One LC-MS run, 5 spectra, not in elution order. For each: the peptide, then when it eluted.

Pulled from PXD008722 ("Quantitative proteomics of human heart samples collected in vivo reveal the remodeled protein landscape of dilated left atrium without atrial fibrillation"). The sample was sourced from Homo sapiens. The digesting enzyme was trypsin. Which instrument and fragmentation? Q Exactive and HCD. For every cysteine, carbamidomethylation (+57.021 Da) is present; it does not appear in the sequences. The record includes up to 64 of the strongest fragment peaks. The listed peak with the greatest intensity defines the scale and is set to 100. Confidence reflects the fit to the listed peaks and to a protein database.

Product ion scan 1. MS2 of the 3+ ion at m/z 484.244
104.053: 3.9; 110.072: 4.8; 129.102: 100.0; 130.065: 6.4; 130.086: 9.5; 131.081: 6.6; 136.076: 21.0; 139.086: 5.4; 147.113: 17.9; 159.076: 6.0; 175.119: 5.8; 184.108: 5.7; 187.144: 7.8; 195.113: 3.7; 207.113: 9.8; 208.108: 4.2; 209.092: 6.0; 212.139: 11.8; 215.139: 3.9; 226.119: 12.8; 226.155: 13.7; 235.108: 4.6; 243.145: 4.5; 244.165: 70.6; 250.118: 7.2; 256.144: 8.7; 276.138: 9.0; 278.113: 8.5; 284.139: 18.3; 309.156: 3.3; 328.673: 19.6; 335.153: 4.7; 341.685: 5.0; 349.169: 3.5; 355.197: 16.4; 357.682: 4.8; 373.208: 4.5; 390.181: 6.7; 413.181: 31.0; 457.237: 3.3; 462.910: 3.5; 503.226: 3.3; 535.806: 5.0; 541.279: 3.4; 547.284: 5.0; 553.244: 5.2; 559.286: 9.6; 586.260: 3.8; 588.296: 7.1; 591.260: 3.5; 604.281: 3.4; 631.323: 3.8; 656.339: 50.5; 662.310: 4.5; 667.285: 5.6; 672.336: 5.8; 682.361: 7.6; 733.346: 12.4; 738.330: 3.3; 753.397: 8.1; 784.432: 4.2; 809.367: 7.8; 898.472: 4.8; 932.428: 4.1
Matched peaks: y1 +K at 147.11; y2 +P at 244.17; y3 +E at 373.21; y4 +W at 559.29; y5 +P at 656.34; y5 2+ at 328.67; y6 +K at 784.43; y7 +N at 898.47; y9 2+ +NY at 588.30; b2 +M[Oxidation]K at 276.14; b3 +N at 390.18; b4 +Y at 553.24; b5 +N at 667.29; b9 2+ at 604.28; y1-H2O at 129.10; y1-NH3 at 130.09; y2-H2O at 226.16; y3-H2O at 355.20; y4-H2O at 541.28; b2-CH4SO at 212.14; parent-CH4SO 3+ at 462.91; internal KN at 243.15; internal NY-CO at 250.12; internal PW-CO at 256.14; internal NY at 278.11; internal PW at 284.14; internal PWE at 413.18; imm. M at 104.05; imm. Y at 136.08
Match: M[Oxidation]KNYNKPWEPK
Conf.: near certain, 99%
RT (min): 13.2

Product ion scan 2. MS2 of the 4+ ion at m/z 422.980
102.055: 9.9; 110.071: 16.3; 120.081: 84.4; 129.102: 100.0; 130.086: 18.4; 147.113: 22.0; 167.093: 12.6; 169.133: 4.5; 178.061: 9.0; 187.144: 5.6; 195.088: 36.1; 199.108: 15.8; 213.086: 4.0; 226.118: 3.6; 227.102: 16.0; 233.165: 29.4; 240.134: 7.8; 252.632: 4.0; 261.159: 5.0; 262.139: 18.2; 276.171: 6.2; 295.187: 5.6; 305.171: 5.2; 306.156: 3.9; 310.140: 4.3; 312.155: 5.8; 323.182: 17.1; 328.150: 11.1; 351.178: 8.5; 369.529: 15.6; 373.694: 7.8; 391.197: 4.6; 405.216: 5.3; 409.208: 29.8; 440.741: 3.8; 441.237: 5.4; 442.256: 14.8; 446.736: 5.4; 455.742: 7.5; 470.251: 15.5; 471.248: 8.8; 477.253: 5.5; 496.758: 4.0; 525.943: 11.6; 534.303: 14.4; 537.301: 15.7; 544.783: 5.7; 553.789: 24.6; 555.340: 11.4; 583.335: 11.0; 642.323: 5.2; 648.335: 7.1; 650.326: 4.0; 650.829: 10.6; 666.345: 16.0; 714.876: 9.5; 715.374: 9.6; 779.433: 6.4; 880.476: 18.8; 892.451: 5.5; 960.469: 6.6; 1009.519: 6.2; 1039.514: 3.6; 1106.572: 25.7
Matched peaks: y1 +K at 147.11; y2 +D at 262.14; y3 +F at 409.21; y4 +K at 537.30; y5 +E at 666.35; y6 +L at 779.43; y7 +T at 880.48; y7 2+ at 440.74; y8 +E at 1009.52; y9 +P at 1106.57; y9 2+ at 553.79; y9 3+ at 369.53; y11 2+ +GH at 650.83; y12 2+ +K at 714.88; y13 3+ +F at 525.94; b2 +LF at 261.16; b5 +KGH at 583.34; b7 2+ +PE at 405.22; b8 2+ +T at 455.74; y1-H2O at 129.10; y1-NH3 at 130.09; y3-H2O at 391.20; y5-H2O at 648.34; y9-H2O 2+ at 544.78; b8-H2O 2+ at 446.74; a2 at 233.17; a5 at 555.34; internal GH-CO at 167.09; internal GH at 195.09; internal PE-CO at 199.11; internal PE at 227.10; internal FK at 276.17; internal PET-H2O at 310.14; internal KGH at 323.18; internal PET at 328.15; internal PETL at 441.24; internal FKGH at 470.25; imm. E at 102.06; imm. H at 110.07; imm. F at 120.08; y12 2+ isotope at 715.37
Match: LFKGHPETLEKFDK
Conf.: near certain, 99%
RT (min): 21.9

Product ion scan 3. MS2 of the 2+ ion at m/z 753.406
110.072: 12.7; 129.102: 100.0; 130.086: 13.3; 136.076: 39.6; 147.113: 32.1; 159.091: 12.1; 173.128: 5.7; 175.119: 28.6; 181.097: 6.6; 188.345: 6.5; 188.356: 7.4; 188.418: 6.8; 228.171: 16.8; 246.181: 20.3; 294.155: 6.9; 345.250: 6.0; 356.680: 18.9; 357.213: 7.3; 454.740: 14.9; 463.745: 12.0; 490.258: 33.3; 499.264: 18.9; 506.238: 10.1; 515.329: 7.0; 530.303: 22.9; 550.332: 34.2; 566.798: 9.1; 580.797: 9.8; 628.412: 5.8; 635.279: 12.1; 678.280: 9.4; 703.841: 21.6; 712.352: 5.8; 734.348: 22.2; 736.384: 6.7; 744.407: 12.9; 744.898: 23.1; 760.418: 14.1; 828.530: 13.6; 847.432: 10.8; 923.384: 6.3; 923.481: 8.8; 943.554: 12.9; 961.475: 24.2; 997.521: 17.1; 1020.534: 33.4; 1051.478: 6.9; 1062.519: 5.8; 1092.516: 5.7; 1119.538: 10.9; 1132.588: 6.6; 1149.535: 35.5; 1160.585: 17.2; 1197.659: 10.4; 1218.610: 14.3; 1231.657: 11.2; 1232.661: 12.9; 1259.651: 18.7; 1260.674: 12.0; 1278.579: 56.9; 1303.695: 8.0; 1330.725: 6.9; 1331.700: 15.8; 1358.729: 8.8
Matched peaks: y1 +R at 175.12; y5 at 515.33; y6 +I at 628.41; y8 +SL at 828.53; y9 +D at 943.55; y10 2+ +R at 550.33; b5 at 678.28; b9 at 1062.52; b10 +G at 1119.54; b11 +V at 1218.61; b12 +I at 1331.70; y11-NH3 at 1197.66; a12 at 1303.70; parent-H2O 2+ at 744.41; parent-NH3 2+ at 744.90; imm. Y at 136.08
Match: YQDRDSLIAGVIR
Conf.: near certain, 99%
Probable co-eluting peptide: VKEGMNIVEAMER (2+, m/z 753.38): b2 at 228.17; b3 at 357.21; y4 at 506.24; y5 at 635.28; y6 at 734.35; y7 at 847.43; y8 at 961.48; y9 at 1092.52; y10 at 1149.54; y11 at 1278.58
RT (min): 36.4

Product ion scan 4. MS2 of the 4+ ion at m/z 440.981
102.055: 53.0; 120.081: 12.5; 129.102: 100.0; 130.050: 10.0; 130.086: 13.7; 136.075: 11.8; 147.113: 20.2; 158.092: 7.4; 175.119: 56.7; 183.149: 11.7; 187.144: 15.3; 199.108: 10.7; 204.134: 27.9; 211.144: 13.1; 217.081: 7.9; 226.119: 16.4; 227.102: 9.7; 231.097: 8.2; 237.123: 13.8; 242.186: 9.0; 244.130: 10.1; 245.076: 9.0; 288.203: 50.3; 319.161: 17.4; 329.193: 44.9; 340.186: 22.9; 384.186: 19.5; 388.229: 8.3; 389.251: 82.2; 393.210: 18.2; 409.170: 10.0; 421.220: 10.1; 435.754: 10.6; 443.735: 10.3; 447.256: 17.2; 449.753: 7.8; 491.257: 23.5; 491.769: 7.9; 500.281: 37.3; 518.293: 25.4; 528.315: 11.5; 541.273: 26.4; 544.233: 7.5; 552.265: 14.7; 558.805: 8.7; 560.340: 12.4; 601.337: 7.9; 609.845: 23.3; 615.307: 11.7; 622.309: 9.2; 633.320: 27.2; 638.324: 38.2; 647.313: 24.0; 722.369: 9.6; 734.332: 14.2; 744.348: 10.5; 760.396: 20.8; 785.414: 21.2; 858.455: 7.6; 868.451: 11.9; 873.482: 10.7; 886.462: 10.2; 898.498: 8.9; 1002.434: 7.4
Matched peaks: y1 +R at 175.12; y2 +I at 288.20; y3 +T at 389.25; y4 +E at 518.29; y5 +D at 633.32; b2 +IK at 242.19; b7 at 785.41; b7 2+ at 393.21; b8 +I at 898.50; b8 2+ at 449.75; b9 2+ +T at 500.28; b11 2+ +ED at 622.31; y1-NH3 at 158.09; y5-H2O at 615.31; y6-H2O at 744.35; b3-NH3 at 340.19; b9-NH3 2+ at 491.77; imm. E at 102.06
Match: IKDKQGDITEDETIR
Conf.: near certain, 98%
RT (min): 16.9

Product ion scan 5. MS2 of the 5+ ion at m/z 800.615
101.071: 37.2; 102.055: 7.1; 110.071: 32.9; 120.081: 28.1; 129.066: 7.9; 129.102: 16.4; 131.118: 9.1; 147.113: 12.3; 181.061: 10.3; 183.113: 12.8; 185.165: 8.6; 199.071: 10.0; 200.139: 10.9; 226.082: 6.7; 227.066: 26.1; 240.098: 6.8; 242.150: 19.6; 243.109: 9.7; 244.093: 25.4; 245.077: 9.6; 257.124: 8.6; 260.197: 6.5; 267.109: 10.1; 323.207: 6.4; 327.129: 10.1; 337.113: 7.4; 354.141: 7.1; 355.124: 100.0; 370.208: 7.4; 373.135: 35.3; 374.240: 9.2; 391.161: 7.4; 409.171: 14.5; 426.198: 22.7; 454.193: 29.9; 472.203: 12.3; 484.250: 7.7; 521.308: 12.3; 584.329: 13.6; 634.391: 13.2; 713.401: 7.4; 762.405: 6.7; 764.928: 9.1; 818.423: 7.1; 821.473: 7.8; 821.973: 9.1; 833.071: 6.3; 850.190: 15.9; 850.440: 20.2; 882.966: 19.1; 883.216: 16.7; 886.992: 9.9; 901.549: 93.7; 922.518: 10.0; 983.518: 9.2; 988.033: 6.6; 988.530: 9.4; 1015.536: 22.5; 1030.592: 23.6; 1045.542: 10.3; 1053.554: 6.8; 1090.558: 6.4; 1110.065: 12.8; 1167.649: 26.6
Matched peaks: y1 +K at 147.11; y2 +L at 260.20; y3 +N at 374.24; y4 +F at 521.31; y5 +L at 634.39; y8 +PAV at 901.55; y9 +E at 1030.59; y10 +H at 1167.65; y10 2+ at 584.33; y13 2+ +TFL at 764.93; y14 2+ +L at 821.47; y15 2+ +M at 886.99; y16 2+ +A at 922.52; y17 2+ +M at 988.03; y18 2+ +D at 1045.54; y19 2+ +E at 1110.07; y26 3+ at 1015.54; y27 3+ +N at 1053.55; b2 +ED at 245.08; b3 +Q at 373.14; b4 +V at 472.20; y1-H2O at 129.10; b2-H2O at 227.07; b3-H2O at 355.12; b4-H2O at 454.19; a1 at 102.06; internal LQ at 242.15; internal QN at 243.11; internal DQ at 244.09; internal QQ at 257.12; internal HE at 267.11; internal PPK at 323.21; internal LQQ at 370.21; internal LQQN at 484.25; internal PPKFDK at 713.40; imm. Q at 101.07; imm. H at 110.07; imm. F at 120.08; y14 2+ isotope at 821.97; y17 2+ isotope at 988.53
Match: EDQVLQQNPPKFDKIEDMAMLTFLHEPAVLFNLK
Conf.: near certain, 99%
RT (min): 56.9